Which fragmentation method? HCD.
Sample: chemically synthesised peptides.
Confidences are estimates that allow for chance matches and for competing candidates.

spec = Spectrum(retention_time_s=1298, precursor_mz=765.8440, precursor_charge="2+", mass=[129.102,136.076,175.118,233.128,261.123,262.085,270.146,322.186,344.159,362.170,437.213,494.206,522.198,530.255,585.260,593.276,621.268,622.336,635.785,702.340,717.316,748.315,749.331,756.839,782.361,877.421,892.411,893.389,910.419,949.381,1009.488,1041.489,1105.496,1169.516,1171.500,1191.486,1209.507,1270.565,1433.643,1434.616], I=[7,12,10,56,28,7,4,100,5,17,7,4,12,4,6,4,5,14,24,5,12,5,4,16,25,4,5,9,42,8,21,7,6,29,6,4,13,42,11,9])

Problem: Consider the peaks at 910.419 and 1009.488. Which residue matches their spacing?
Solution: Observed 99.069, residue mass 99.068, matched to valine (V).

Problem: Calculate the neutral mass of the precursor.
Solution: (m/z − 1.00728) × 2 = 1529.673 Da.

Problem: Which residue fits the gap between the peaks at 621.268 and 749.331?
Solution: The gap comes to 128.063. The residue that fits is glutamine (Q), residue mass 128.059.

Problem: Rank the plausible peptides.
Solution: PYTC[Carbamidomethyl]VQC[Carbamidomethyl]GKDFR (confidence 99%)

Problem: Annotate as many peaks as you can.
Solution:
mz,ion
175.118,y1
322.186,y2
437.213,y3
622.336,y5
782.361,y6
910.419,y7
1009.488,y8
1169.516,y9
585.260,y9++
1270.565,y10
635.785,y10++
717.316,y11++
261.123,b2
362.170,b3
522.198,b4
621.268,b5
749.331,b6
1209.507,b10
892.411,y7-H2O
893.389,y7-NH3
344.159,b3-H2O
1191.486,b10-H2O
233.128,a2
494.206,a4
593.276,a5
756.839,precursor-H2O++
262.085,internal TC[Carbamidomethyl]
136.076,Imm-Y

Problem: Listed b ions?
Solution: b2, b3, b4, b5, b6 and b10.

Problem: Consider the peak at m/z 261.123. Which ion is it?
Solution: The identity of the m/z 261.123 peak is b2: the first 2 residues (PY), charge 1+.

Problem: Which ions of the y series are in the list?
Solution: y1, y2, y3, y5, y6, y7, y8, y9, y10 and y11.